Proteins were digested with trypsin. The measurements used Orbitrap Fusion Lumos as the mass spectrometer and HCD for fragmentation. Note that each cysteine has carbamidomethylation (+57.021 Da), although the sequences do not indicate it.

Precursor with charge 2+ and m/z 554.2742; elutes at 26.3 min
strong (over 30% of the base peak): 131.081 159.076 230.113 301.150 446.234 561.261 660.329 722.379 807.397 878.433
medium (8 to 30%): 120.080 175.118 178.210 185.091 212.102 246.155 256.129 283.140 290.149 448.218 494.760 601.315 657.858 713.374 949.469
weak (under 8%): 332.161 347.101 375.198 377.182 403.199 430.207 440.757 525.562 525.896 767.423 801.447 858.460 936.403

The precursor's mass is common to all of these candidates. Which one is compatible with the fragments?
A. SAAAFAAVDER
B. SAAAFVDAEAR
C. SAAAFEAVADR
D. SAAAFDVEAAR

SAAAFVDAEAR, candidate B.

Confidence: 99%
Peak labels:
120.08,Imm-F
131.08,a2
159.08,b2
175.12,y1
212.10,b3-H2O
230.11,b3
246.16,y2
283.14,b4-H2O
290.15,int. AAF
301.15,b4
375.20,y3
430.21,b5-H2O
446.23,y4
448.22,b5
561.26,y5
660.33,y6
807.40,y7
878.43,y8
949.47,y9